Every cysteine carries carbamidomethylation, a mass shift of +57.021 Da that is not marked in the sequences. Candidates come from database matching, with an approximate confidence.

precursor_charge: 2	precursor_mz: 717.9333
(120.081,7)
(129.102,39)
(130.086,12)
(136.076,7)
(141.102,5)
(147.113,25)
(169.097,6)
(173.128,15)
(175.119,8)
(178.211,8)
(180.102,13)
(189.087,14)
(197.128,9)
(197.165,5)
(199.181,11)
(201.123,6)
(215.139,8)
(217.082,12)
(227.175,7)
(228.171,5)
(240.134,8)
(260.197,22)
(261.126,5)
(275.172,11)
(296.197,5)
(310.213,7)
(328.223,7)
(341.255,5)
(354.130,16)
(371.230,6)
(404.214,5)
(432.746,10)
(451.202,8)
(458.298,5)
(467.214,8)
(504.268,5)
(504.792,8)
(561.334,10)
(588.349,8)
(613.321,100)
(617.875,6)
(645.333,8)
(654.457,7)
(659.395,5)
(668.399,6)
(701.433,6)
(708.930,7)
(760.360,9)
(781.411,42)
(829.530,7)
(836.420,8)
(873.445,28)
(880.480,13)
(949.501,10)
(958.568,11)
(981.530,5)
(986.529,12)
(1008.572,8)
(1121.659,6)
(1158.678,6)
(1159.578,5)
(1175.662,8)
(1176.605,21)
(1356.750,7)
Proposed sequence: unassigned
Precursor neutral mass: 1433.852 Da

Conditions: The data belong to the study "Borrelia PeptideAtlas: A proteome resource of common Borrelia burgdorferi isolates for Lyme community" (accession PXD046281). The sample was obtained from Borreliella burgdorferi. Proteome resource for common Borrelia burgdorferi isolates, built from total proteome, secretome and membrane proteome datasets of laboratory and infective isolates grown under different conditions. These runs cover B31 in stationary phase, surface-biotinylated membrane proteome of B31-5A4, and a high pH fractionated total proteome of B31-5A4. Experimental condition: run type: fraction series; strain: B31-5A4; extract: total proteome, high pH reversed-phase fractionation; fraction: fraction 8.